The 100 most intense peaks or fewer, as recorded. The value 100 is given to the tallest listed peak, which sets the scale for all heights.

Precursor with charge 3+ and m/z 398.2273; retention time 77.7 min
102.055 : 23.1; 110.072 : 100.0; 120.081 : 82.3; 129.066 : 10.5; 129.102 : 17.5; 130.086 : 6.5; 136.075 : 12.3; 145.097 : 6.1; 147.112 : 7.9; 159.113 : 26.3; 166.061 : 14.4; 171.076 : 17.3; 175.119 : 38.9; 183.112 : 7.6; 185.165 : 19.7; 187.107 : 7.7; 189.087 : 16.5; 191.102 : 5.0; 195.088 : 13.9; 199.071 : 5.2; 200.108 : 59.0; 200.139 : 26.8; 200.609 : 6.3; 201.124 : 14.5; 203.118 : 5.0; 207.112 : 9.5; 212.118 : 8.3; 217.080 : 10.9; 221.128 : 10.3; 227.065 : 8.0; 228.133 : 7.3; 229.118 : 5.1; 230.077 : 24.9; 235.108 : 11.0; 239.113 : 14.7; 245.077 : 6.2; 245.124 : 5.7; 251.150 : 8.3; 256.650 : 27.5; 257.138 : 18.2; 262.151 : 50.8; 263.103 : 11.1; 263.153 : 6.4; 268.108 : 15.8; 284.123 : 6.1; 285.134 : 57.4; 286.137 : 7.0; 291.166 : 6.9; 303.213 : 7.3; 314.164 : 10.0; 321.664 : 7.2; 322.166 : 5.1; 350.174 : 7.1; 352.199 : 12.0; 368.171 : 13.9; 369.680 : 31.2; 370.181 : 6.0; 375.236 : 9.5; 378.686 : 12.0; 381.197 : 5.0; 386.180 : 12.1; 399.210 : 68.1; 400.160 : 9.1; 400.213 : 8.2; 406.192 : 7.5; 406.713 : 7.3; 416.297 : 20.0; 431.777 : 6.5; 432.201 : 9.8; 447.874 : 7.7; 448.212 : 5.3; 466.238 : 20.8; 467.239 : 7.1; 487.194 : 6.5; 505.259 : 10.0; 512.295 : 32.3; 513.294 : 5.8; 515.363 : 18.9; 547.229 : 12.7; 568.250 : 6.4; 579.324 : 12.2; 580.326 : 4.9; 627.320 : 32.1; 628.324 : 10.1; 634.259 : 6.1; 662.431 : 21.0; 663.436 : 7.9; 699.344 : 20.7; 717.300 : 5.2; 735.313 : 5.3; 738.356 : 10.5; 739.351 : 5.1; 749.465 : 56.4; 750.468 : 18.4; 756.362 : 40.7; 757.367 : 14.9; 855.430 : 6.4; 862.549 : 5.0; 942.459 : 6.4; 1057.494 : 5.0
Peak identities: 120.081: immonium F, 175.119: y1, 189.087: a2, 199.071: b2-H2O, 200.139: y3-NH3²⁺, 217.080: b2, 303.213: y2, 375.236: y6²⁺, 416.297: y3, 431.777: y7²⁺, 515.363: y4, 662.431: y5, 663.436: y5 13C, 749.465: y6, 750.468: y6 13C, 862.549: y7
What it could be: {"TDNISFVLKR": "high, 99%"}
Modified residues: none
Elemental formula: C53H89N15O16
Precursor error: -0.9 ppm
Share of listed intensity explained: 22%
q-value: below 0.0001
Protein: Tyrosine-protein kinase JAK1 (Jak1, P52332)
Organism: Mus musculus
Another precursor seems to contribute: TFHFDSVEDIHSR (4+, m/z 398.19): 262.151: y2, 386.180: b3, 399.210: y3, 512.295: y4, 627.320: y5, 735.313: b6, 756.362: y6, 855.430: y7, 942.459: y8, 1057.494: y9

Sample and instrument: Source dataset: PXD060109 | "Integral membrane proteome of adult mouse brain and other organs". Sampled organism(s): Mus musculus. Recorded for this sample: genotype: wild type; material: spleen; extract: integral membrane fraction (carbonate-extracted); time: adult. Digestion: trypsin.